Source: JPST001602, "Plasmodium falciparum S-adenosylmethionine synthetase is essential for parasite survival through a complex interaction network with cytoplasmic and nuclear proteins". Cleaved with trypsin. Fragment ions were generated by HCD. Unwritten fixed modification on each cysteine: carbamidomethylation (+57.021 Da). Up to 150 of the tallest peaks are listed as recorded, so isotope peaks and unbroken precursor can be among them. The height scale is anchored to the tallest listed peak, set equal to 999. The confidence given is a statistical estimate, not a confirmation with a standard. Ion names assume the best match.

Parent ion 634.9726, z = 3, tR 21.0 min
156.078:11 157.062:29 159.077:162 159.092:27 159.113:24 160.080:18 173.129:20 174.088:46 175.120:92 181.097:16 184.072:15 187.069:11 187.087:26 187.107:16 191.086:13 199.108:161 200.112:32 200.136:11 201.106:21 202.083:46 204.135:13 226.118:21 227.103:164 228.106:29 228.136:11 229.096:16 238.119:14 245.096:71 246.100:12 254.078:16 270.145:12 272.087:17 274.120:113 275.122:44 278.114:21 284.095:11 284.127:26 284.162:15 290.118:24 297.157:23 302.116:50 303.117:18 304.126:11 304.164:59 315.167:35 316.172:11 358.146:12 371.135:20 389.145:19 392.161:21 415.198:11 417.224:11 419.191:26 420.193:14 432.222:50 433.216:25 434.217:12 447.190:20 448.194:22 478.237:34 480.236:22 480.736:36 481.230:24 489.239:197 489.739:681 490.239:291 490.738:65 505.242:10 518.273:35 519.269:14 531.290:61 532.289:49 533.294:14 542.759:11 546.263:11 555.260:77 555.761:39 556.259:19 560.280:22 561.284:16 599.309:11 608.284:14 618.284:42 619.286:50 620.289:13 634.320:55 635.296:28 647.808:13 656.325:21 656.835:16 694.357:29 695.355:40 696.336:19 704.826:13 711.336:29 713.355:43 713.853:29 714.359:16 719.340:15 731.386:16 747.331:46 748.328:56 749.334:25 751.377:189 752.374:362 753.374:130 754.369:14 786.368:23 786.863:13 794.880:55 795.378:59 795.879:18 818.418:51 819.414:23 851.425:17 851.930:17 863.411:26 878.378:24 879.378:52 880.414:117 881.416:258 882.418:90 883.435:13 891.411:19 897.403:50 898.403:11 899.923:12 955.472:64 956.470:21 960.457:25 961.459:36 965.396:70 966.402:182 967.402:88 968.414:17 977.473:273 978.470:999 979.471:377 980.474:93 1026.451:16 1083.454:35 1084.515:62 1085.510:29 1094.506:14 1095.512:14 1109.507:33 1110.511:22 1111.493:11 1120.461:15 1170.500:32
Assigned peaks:
mz,ion
175.120,y_1
417.224,y_3
518.273,y_4
731.386,y_6
818.418,y_7
955.472,y_8
1084.515,y_9
542.759,y_9++
599.309,y_10++
656.325,y_11++
713.355,y_12++
794.880,y_13++
851.425,y_14++
202.083,b_2
315.167,b_3
478.237,b_4
647.808,y_11-NH3++
704.826,y_12-NH3++
786.368,y_13-NH3++
184.072,b_2-H2O
297.157,b_3-H2O
174.088,a_2
316.172,b_3 isotope
713.853,y_12++ isotope
714.359,y_12++ 2nd isotope
786.863,y_13-NH3++ isotope
795.378,y_13++ isotope
795.879,y_13++ 2nd isotope
819.414,y_7 isotope
851.930,y_14++ isotope
956.470,y_8 isotope
1085.510,y_9 isotope
Ranked matches: {"NSLYNNIEHSNVTQNR": 0.90}
Theoretical neutral mass: 1901.8980 Da | Precursor mass error: -1.1 ppm | Share of listed intensity explained: 12% | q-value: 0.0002 | Neutral mass: 1901.896 Da | Stretches of unproven order: N1-S2, N11-V12, Q14-N15
Probable co-eluting peptide: SAMPEGYVQER, 2+, precursor 633.79. Ions: b_2 159.077, b_3 290.118, y_2 304.164, y_3 432.222, y_4 531.290, y_5 694.357, y_6 751.377, y_7 880.414, y_8 977.473